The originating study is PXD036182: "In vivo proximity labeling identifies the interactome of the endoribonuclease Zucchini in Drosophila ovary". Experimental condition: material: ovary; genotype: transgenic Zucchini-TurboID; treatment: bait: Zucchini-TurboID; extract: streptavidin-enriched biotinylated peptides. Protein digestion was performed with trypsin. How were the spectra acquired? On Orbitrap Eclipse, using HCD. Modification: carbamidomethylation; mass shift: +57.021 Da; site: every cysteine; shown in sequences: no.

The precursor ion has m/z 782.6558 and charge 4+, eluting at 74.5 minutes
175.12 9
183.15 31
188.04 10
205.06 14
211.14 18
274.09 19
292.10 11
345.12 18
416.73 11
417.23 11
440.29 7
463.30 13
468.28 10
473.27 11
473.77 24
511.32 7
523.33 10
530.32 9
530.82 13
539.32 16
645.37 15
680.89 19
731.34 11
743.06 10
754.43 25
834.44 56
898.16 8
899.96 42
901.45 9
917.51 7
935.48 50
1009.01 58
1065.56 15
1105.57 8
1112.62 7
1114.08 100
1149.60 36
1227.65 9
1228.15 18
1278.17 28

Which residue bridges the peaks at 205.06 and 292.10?
A residue mass of 87.03, that of serine (S), matches the observed gap of 87.04.

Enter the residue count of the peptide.
29 residues.

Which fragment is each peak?
y1 175.12
y11++ 645.37
y12++ 680.89
y13++ 754.43
y14++ 834.44
y15++ 899.96
y16++ 935.48
y17++ 1009.01
y18++ 1065.56
y19++ 1114.08
y19+++ 743.06
y20++ 1149.60
y22++ 1227.65
y23++ 1278.17
b2 205.06
b3 292.10
b8 731.34
b10 901.45
y19-NH3++ 1105.57
b3-H2O 274.09
b4-H2O 345.12
internal-PL-CO 183.15
internal-PL 211.14
internal-PLTGV 468.28
internal-PLTGVA 539.32
y22++ isotope 1228.15

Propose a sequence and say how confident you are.
GM(+15.99)SAPLTGVAPIFAMCFAGYALGKRLQQR
Probability: 99%
Also possible: n/a